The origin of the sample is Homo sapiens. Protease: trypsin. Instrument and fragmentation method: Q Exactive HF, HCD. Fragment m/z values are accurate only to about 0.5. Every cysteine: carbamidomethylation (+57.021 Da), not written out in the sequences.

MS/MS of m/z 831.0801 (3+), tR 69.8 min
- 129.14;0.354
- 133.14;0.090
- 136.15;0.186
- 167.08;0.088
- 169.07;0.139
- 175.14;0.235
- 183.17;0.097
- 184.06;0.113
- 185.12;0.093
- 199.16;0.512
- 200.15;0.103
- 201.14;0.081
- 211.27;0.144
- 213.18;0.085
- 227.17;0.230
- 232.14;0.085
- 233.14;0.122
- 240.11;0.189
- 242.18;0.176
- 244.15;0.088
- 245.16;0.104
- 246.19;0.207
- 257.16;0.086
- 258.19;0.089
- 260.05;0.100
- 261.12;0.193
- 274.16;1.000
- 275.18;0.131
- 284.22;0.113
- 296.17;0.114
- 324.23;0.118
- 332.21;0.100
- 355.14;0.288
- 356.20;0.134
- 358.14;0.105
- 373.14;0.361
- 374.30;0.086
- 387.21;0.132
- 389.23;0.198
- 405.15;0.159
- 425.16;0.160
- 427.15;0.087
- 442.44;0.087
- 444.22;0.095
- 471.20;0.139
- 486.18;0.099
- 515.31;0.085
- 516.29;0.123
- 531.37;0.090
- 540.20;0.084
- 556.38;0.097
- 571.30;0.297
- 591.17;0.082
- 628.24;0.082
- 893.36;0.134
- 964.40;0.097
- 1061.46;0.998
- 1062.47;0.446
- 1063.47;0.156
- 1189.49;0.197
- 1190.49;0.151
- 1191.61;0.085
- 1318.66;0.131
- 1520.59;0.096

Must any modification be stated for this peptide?
No, nothing to report.

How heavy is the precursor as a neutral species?
First m/z − 1.00728, then × 3: 2490.218 Da.

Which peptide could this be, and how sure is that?
LLQMLCLVAMEKPASTNSDDVR
Confidence in the match: secure, 99%

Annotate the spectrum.
y1	175.14
a2	199.16
b2	227.17
y2-NH3	257.16
y2	274.16
y5²⁺	296.17
b3	355.14
y3	389.23
b4 or y4-H2O	486.18
y10²⁺	531.37
a5	571.30
y5	591.17
y8	893.36
y9	964.40
y10	1061.46
y10+i	1062.47
y11 or y21²⁺	1189.49
y12	1318.66
y14	1520.59

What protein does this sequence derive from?
Glucose-6-phosphate 1-dehydrogenase (G6PD, P11413), residues 264 to 285.

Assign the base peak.
m/z 274.16 corresponds to y2, i.e. the last 2 residues (VR), charge 1+.

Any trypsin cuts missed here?
The peptide contains none.

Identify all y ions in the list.
y1, y2, y3, y5, y8, y9, y10, y12 and y14.